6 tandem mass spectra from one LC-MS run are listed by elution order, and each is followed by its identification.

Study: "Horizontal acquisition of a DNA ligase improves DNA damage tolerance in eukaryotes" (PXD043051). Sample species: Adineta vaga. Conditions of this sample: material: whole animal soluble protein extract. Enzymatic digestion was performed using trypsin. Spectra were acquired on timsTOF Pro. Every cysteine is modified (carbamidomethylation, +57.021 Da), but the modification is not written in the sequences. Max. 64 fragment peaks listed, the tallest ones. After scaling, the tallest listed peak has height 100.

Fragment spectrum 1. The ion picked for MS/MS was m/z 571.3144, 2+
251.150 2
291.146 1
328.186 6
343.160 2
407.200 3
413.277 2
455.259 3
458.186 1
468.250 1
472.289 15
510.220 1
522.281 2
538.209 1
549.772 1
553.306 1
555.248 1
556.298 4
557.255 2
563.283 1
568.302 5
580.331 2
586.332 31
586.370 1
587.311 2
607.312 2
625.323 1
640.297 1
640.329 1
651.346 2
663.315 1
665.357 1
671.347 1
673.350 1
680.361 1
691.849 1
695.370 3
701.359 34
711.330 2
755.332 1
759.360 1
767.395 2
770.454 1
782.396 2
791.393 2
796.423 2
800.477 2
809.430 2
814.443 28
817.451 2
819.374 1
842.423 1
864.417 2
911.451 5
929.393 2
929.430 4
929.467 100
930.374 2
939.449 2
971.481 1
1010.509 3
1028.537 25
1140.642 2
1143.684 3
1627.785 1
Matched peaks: 328.186 -> b3 | 343.160 -> int LDN | 455.259 -> y4-17 | 458.186 -> int DLDN | 472.289 -> y4 | 556.298 -> b5 | 586.332 -> y5 | 701.359 -> y6 | 767.395 -> b7 | 814.443 -> y7 | 911.451 -> y8-18 | 929.467 -> y8 | 1028.537 -> y9
Likeliest peptide: IVDLDNPISR
Confidence: near certain

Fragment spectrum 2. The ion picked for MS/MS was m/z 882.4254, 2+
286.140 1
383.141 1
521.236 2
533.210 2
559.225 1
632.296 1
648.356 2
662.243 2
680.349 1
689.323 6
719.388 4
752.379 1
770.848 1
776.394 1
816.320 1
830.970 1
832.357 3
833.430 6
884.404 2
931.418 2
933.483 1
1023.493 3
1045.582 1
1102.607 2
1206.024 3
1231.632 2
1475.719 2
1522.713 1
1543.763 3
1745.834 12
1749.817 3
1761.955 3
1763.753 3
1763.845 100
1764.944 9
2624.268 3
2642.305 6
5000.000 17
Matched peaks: 533.210 -> b4 | 648.356 -> y5 | 662.243 -> b5 | 719.388 -> y6 | 832.357 -> b7 | 833.430 -> y7 | 931.418 -> b8 | 1045.582 -> y9 | 1102.607 -> y10 | 1231.632 -> y11 | 1475.719 -> y13 | 1763.845 -> parent
Likeliest peptide: CKEDEGLVNAMLTQR
Confidence: very likely

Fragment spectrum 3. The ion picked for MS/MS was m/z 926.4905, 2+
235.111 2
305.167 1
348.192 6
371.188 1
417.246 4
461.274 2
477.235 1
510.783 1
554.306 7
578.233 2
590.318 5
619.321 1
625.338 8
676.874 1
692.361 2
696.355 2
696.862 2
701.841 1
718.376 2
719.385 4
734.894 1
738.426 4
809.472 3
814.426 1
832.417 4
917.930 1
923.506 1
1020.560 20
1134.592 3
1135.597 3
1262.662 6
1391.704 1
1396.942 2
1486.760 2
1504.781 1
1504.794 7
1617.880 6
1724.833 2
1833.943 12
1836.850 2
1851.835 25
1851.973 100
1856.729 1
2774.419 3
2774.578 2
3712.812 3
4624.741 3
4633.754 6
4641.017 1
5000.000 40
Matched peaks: 235.111 -> b2 | 348.192 -> b3 | 417.246 -> y3 | 461.274 -> b4 | 510.783 -> y9^2 | 554.306 -> y4 | 590.318 -> b5 | 625.338 -> y5 | 696.355 -> y12^2 | 696.862 -> y12^2+i | 718.376 -> b6 | 738.426 -> y6 | 809.472 -> y7 | 832.417 -> b7 | 923.506 -> y8 | 1020.560 -> y9 | 1134.592 -> y10 | 1135.597 -> y10+i | 1262.662 -> y11 | 1391.704 -> y12 | 1504.781 -> y13 | 1617.880 -> y14 | 1851.973 -> parent
Likeliest peptide: SFILEQNPNALAHLER
Confidence: near certain

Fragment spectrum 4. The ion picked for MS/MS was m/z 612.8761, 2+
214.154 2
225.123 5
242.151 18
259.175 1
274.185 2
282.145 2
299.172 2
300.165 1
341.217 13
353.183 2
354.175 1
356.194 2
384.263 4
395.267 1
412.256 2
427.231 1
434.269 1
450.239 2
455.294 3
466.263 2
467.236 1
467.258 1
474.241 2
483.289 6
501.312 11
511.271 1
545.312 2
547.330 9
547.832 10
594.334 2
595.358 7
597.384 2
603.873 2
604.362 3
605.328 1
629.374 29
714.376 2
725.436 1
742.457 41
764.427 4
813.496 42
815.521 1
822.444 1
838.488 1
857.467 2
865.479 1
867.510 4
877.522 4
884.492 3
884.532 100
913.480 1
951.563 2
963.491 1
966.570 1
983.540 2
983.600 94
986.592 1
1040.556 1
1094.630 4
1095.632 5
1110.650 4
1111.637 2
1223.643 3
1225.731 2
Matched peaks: 214.154 -> a2 | 225.123 -> b2-17 | 242.151 -> b2 | 274.185 -> y2 | 299.172 -> int QVA | 341.217 -> b3 | 356.194 -> int LQN | 384.263 -> a4 | 412.256 -> b4 | 427.231 -> int ALQN | 466.263 -> b5-17 | 483.289 -> b5 | 501.312 -> y4 | 603.873 -> parent-18^2 | 604.362 -> parent-17^2 | 629.374 -> y5 | 725.436 -> y6-17 | 742.457 -> y6 | 813.496 -> y7 | 838.488 -> b8 | 867.510 -> y8-17 | 884.532 -> y8 | 951.563 -> b9 | 966.570 -> y9-17 | 983.600 -> y9 | 1094.630 -> y10-17 | 1095.632 -> y10-17+i
Likeliest peptide: IQVAALQNLVR
Confidence: near certain

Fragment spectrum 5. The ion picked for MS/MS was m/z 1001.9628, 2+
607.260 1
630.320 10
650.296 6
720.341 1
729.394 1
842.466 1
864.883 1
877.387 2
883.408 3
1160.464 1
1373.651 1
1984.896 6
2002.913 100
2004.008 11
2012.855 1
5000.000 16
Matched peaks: 607.260 -> y5 | 650.296 -> b5 | 720.341 -> y6 | 883.408 -> y7 | 2002.913 -> parent
Likeliest peptide: KFMQDPMEIYIDDETK
Confidence: very likely

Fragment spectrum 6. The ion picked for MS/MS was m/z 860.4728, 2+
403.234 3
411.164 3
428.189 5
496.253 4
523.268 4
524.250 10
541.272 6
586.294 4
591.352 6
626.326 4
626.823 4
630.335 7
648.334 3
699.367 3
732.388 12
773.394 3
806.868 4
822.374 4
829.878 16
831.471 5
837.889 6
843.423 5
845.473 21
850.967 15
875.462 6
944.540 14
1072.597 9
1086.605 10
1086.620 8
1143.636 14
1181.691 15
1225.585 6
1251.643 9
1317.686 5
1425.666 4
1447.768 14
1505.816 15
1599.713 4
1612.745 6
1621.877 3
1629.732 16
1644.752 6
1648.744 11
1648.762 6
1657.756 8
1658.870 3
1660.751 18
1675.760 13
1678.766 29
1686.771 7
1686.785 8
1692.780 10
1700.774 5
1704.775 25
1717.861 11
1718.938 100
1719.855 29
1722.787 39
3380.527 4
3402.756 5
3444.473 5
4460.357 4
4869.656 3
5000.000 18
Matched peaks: 403.234 -> y3 | 648.334 -> b6 | 732.388 -> y6 | 845.473 -> y7 | 875.462 -> b8 | 944.540 -> y8 | 1072.597 -> y9 | 1143.636 -> y10
Likeliest peptide: TIQSFAQVLTDLQQK
Confidence: near certain